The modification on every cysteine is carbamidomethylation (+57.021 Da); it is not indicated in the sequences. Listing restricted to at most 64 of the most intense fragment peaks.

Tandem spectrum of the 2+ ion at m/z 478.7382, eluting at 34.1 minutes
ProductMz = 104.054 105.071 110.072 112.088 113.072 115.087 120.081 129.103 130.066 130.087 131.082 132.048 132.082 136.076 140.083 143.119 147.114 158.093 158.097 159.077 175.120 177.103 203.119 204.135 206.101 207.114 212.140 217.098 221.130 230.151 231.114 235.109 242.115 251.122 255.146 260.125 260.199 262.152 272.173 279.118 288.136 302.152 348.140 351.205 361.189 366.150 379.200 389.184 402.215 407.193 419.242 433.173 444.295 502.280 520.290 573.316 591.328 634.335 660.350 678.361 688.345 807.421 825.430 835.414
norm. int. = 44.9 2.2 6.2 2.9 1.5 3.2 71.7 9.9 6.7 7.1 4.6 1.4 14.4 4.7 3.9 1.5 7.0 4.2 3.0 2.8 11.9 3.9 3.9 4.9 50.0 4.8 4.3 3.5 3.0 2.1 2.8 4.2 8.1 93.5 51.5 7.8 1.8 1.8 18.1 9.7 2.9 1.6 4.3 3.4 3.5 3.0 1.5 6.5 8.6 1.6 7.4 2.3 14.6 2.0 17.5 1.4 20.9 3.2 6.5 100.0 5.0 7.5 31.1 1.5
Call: MFSATFPR
Confidence: confident, 99%
Formula: C44H65N11O11S; Mass error: +3.4 ppm; Explained intensity: 74%; Source protein: Probable ATP-dependent RNA helicase DDX46 (DDX46, Q7L014); Species: Homo sapiens; Observed mass: 955.462 Da; Order not fixed by the main ion series: none
Fragment matches: 175.12 = y1, 272.17 = y2, 419.24 = y3, 520.29 = y4, 591.33 = y5, 678.36 = y6, 825.43 = y7, 279.12 = b2, 366.15 = b3, 158.09 = y1-NH3, 255.15 = y2-NH3, 402.22 = y3-NH3, 502.28 = y4-H2O, 573.32 = y5-H2O, 660.35 = y6-H2O, 807.42 = y7-H2O, 348.14 = b3-H2O, 251.12 = a2, 131.08 = int SA-CO, 159.08 = int SA, 207.11 = int FS-CO, 217.10 = int FS-H2O, 235.11 = int FS, 242.12 = int SAT-H2O, 260.13 = int SAT, 407.19 = int FSAT, 104.05 = immonium M, 112.09 = immonium R-NH3, 120.08 = immonium F

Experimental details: Taxonomy: Homo sapiens. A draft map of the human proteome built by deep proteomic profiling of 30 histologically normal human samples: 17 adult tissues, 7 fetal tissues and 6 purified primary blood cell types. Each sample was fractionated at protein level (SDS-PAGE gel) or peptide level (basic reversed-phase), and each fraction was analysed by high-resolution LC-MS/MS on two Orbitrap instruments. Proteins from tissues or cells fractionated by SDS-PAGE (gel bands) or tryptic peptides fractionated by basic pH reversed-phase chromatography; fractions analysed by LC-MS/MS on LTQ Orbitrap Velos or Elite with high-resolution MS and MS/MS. Sample conditions: clinical group: histologically normal; time: adult; material: monocytes; extract: basic reversed-phase peptide fractionation; method: basic reversed-phase fractionation, LTQ Orbitrap Velos; fraction: 15. The technique used to fragment the peptides was HCD.